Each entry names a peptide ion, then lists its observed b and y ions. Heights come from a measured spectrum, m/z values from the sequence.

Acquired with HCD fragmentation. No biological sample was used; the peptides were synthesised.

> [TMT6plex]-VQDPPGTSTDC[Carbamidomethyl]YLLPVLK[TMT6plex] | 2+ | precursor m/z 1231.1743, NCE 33
329.239 = 70 <b1>
376.276 = 130 <y1>
457.297 = 80 <b2>
489.360 = 80 <y2>
572.324 = 1000 <b3>
669.377 = 20 <b4>
685.481 = 340 <y4>
798.565 = 60 <y5>
911.649 = 20 <y6>
924.499 = 20 <b7>
945.516 = 50 <y15++>
1227.605 = 20 <b10>
1234.743 = 20 <y8>
1890.024 = 20 <y15>

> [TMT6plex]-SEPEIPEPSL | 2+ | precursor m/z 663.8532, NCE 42
132.102 = 30 <y1>
219.134 = 290 <y2>
316.187 = 620 <y3>
317.202 = 170 <b1>
446.245 = 590 <b2>
542.282 = 20 <y5>
543.298 = 90 <b3>
672.340 = 1000 <b4>
785.424 = 260 <b5>
882.477 = 20 <b6>
1011.520 = 40 <b7>

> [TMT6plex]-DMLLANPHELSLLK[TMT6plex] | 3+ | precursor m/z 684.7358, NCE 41
345.197 = 190 <b1>
376.276 = 540 <y1>
476.238 = 330 <b2>
489.360 = 430 <y2>
534.834 = 40 <y7++>
561.302 = 190 <b8++>
583.361 = 20 <y8++>
589.322 = 770 <b3>
602.444 = 200 <y3>
625.824 = 150 <b9++>
682.366 = 40 <b10++>
689.476 = 440 <y4>
702.406 = 760 <b4>
725.882 = 10 <b11++>
773.443 = 740 <b5>
802.560 = 390 <y5>
887.486 = 1000 <b6>
931.603 = 290 <y6>
984.539 = 10 <b7>
1068.661 = 70 <y7>
1165.714 = 30 <y8>

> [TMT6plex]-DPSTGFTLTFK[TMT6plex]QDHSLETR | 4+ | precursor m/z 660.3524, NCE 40
175.119 = 450 <y1>
276.167 = 450 <y2>
345.197 = 750 <b1>
371.696 = 50 <y6++>
405.209 = 70 <y3>
442.250 = 140 <b2>
448.247 = 20 <y9+++>
518.293 = 110 <y4>
529.282 = 250 <b3>
530.953 = 30 <y11+++>
605.325 = 300 <y5>
630.330 = 240 <b4>
651.353 = 50 <y14+++>
670.360 = 30 <y15+++>
671.867 = 120 <y9++>
687.351 = 1000 <b5>
742.384 = 670 <y6>
745.402 = 200 <y10++>
788.414 = 40 <b17+++>
795.925 = 420 <y11++>
827.466 = 50 <b11++>
834.419 = 360 <b6>
852.468 = 240 <y12++>
857.411 = 120 <y7>
902.991 = 140 <y13++>
935.467 = 200 <b7>
949.009 = 50 <b13++>
985.470 = 110 <y8>
1048.551 = 40 <b8>

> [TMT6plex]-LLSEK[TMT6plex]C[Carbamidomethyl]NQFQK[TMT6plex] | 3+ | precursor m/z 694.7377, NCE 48
343.254 = 1000 <b1>
376.276 = 540 <y1>
456.338 = 390 <b2>
504.334 = 250 <y2>
543.370 = 230 <b3>
595.354 = 40 <b6++>
651.403 = 140 <y3>
652.376 = 80 <b7++>
672.413 = 180 <b4>
716.405 = 40 <b8++>
779.461 = 50 <y4>
893.504 = 50 <y5>
1053.535 = 40 <y6>